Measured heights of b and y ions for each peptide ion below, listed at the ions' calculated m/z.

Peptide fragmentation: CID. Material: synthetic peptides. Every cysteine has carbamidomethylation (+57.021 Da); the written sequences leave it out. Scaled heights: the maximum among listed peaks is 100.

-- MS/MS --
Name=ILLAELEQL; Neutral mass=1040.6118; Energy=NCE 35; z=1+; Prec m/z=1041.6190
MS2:
389.203: 0.3 = y3
411.297: 0.6 = b4
502.287: 1.9 = y4
540.339: 18.1 = b5
631.330: 3.6 = y5
653.423: 27.1 = b6
702.367: 5.2 = y6
782.466: 47.9 = b7
815.451: 5.7 = y7
910.524: 100.0 = b8
928.535: 3.6 = y8

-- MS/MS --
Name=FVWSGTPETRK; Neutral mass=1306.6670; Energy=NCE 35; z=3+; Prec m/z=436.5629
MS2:
147.113: 0.1 = y1
152.111: 0.1 = y2(2+)
202.634: 0.1 = y3(2+)
247.144: 9.5 = b2
267.156: 0.1 = y4(2+)
303.214: 0.1 = y2
315.682: 2.0 = y5(2+)
366.206: 0.3 = y6(2+)
394.717: 2.4 = y7(2+)
404.262: 0.4 = y3
438.233: 0.1 = y8(2+)
520.255: 0.5 = b4
531.272: 100.0 = y9(2+)
577.277: 0.2 = b5
580.807: 3.5 = y10(2+)
581.288: 3.5 = b10(2+)
630.357: 1.3 = y5
678.325: 0.1 = b6
731.405: 0.1 = y6
775.377: 0.1 = b7
788.426: 0.2 = y7
875.458: 0.1 = y8
904.420: 0.1 = b8

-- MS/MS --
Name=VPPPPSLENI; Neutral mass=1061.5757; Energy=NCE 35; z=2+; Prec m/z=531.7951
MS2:
197.128: 6.9 = b2
246.145: 41.3 = y2
294.181: 9.5 = b3
375.187: 12.9 = y3
391.234: 16.9 = b4
488.271: 19.6 = y4
488.287: 19.6 = b5
575.304: 14.7 = y5
575.319: 14.7 = b6
672.356: 11.6 = y6
688.403: 40.6 = b7
769.409: 14.4 = y7
817.445: 95.2 = b8
866.462: 11.2 = y8
931.488: 100.0 = b9
963.515: 0.4 = y9

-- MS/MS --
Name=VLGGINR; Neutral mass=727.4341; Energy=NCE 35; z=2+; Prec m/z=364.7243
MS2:
175.119: 0.3 = y1
213.160: 36.2 = b2
230.137: 0.1 = y4(2+)
258.648: 0.2 = y5(2+)
270.181: 1.8 = b3
289.162: 2.1 = y2
315.190: 2.1 = y6(2+)
327.203: 1.0 = b4
402.246: 1.5 = y3
440.287: 1.5 = b5
459.267: 2.7 = y4
516.289: 100.0 = y5
554.330: 0.2 = b6
629.373: 4.3 = y6

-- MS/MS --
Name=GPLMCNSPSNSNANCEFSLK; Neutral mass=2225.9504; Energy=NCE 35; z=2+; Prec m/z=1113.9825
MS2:
347.229: 4.6 = y3
399.206: 1.7 = b4
494.297: 6.9 = y4
559.237: 3.8 = b5
585.266: 0.4 = y10(2+)
623.340: 5.6 = y5
642.288: 0.3 = y11(2+)
673.280: 4.0 = b6
685.804: 1.1 = y12(2+)
734.330: 2.1 = y13(2+)
760.312: 9.6 = b7
777.846: 2.3 = y14(2+)
783.371: 12.7 = y6
834.868: 1.0 = y15(2+)
857.364: 2.4 = b8
897.413: 21.3 = y7
944.396: 3.3 = b9
968.451: 16.8 = y8
980.403: 8.4 = y17(2+)
1036.945: 3.3 = y18(2+)
1058.439: 5.5 = b10
1082.494: 22.2 = y9
1085.472: 3.1 = y19(2+)
1145.471: 2.4 = b11
1169.526: 23.1 = y10
1259.514: 4.3 = b12
1283.568: 11.0 = y11
1330.551: 5.4 = b13
1370.600: 5.4 = y12
1444.594: 5.7 = b14
1467.653: 100.0 = y13
1554.685: 24.6 = y14
1604.625: 2.1 = b15
1668.728: 15.4 = y15
1733.668: 4.1 = b16
1828.759: 11.9 = y16
1880.736: 5.3 = b17
1959.799: 1.2 = y17
1967.768: 1.8 = b18

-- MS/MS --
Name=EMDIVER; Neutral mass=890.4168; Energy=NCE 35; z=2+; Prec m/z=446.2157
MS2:
175.119: 6.3 = y1
258.661: 0.4 = y4(2+)
261.090: 2.1 = b2
304.162: 44.5 = y2
316.174: 2.5 = y5(2+)
376.117: 1.1 = b3
381.694: 0.1 = y6(2+)
403.230: 100.0 = y3
489.201: 1.6 = b4
516.314: 4.3 = y4
588.270: 0.3 = b5
631.341: 11.4 = y5
717.312: 0.4 = b6
762.381: 0.2 = y6

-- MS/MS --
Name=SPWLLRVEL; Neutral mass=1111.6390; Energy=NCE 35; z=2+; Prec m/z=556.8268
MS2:
185.092: 4.6 = b2
261.145: 3.0 = y2
315.203: 0.1 = y5(2+)
360.213: 4.2 = y3
371.171: 23.9 = b3
377.224: 6.3 = b6(2+)
426.758: 4.8 = b7(2+)
464.784: 47.8 = y7(2+)
484.255: 24.3 = b4
491.279: 100.0 = b8(2+)
513.311: 25.7 = y8(2+)
516.314: 30.7 = y4
597.340: 11.7 = b5
629.398: 76.1 = y5
742.482: 38.0 = y6
753.441: 17.1 = b6
852.509: 21.8 = b7
928.561: 26.5 = y7
981.552: 13.2 = b8
1025.614: 0.2 = y8